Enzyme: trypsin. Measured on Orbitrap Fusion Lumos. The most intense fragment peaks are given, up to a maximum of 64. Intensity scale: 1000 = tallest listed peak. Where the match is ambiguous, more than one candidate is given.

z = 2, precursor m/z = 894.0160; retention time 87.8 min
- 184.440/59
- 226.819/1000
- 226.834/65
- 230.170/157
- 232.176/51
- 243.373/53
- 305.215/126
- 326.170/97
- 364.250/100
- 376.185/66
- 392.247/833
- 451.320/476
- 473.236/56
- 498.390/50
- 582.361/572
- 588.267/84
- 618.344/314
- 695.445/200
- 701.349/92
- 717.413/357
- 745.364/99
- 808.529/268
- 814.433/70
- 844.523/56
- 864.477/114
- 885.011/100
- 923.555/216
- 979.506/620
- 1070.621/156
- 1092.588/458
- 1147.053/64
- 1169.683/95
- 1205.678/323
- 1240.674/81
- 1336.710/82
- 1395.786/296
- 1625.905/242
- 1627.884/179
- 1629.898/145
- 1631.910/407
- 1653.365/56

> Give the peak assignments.
y1 = 451.32, y2 = 582.36, y3 = 695.45, y4 = 808.53, y5 = 923.56, y6 = 1070.62, y7 = 1169.68, y9 = 1395.79, b1 = 392.25, b3 = 618.34, b4 = 717.41, b5 = 864.48, b6 = 979.51, b7 = 1092.59, b8 = 1205.68, b9 = 1336.71, a1 = 364.25, parent-H2O++ = 885.01, PEV internal = 326.17, EVF internal = 376.19, PEVF internal = 473.24, PEVFN(deam) internal = 588.27, PEVFN(deam)L internal = 701.35, tag ion = 305.22

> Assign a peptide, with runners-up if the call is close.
{"(tmtpro)-SPEVFN(deam)LIMK(tmtpro)": 0.99}

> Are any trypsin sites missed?
No missed sites.

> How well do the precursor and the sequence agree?
Against the calculated m/z of 894.0171, the error is -1.2 ppm.